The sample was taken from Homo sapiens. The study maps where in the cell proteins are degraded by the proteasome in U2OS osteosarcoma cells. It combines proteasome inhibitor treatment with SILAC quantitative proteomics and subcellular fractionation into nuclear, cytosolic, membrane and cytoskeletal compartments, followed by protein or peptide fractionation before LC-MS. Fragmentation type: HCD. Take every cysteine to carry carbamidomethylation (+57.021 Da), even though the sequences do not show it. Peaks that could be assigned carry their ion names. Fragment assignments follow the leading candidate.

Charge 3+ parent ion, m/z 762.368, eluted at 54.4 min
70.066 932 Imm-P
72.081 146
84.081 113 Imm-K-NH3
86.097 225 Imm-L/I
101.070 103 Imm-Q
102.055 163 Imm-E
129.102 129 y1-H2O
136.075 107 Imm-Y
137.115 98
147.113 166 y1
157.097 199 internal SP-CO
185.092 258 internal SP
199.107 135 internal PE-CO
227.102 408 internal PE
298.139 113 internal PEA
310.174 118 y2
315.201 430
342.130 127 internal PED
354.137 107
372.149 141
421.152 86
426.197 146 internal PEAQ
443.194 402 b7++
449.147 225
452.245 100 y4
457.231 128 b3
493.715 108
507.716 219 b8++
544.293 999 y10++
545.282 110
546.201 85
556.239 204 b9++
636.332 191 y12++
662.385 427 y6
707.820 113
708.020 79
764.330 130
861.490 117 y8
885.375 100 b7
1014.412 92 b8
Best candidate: RHYSPEDEPSPEAQPIAAYK, secure
Elemental formula: C101H149N27O34 | Explained intensity: 78% | Protein: Uncharacterized protein FLJ45252 (Q6ZSR9) | Organism: Homo sapiens | Residues the ladder does not order: R1-Y3, S4-D7, P11-E12, A13-Q14, P15-I16